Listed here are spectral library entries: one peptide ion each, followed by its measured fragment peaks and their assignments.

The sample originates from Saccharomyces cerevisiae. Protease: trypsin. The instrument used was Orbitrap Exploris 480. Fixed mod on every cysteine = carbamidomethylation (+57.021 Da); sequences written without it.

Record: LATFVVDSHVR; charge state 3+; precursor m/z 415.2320
100.076 4
101.071 5
102.055 3
103.021 8
110.072 10 immonium H
119.050 4
120.081 100 immonium F
129.102 17
130.086 5
136.076 55
143.118 3
145.098 9 int AT-CO
147.044 3
147.113 12
157.134 49 a2
158.093 5 y1-NH3
159.092 3
171.149 16 int VV-CO
173.092 8 int AT
175.119 27 y1
176.107 4
178.054 7
181.098 3
183.150 5
185.128 27 b2
186.089 4
187.025 3
187.145 6
191.118 8
197.130 3
199.145 5 int VV
199.181 6
205.035 3
206.127 3 y3++
207.114 9
210.025 10
215.139 7
219.113 3
219.149 20 int FV-CO
221.128 74 int TF-CO
225.099 3 int SH
226.478 4
226.501 3
229.098 3
231.113 7 int TF-H2O
237.007 6
247.144 12 int FV
249.124 37 int TF
249.157 5
249.643 12 y4++
250.124 5
259.107 3
260.197 3
265.119 4
268.167 4 b3-H2O
274.155 5
274.188 9 y2
278.035 6
302.150 12
307.156 4 y5++
315.629 5
326.966 15
344.977 42
348.194 9 int TFV
350.147 3
350.636 4
356.692 9 y6++
358.175 3
359.147 20
387.234 3
394.220 4 y3-NH3
400.189 3
401.220 3
406.228 3 y7++
407.179 3
411.246 7 y3
417.249 6
432.570 3
471.757 6
479.265 4
481.251 3 y4-NH3
486.292 5
487.288 3
498.278 52 y4
536.779 6
553.348 4
575.326 3
576.293 4
595.301 5 y5-H2O
596.284 5 y5-NH3
605.345 8
613.306 73 y5
666.403 4
691.819 3
694.364 5 y6-H2O
695.348 4 y6-NH3
712.374 77 y6
793.431 3 y7-H2O
811.441 41 y7
958.514 6 y8
Match confidence: 0.99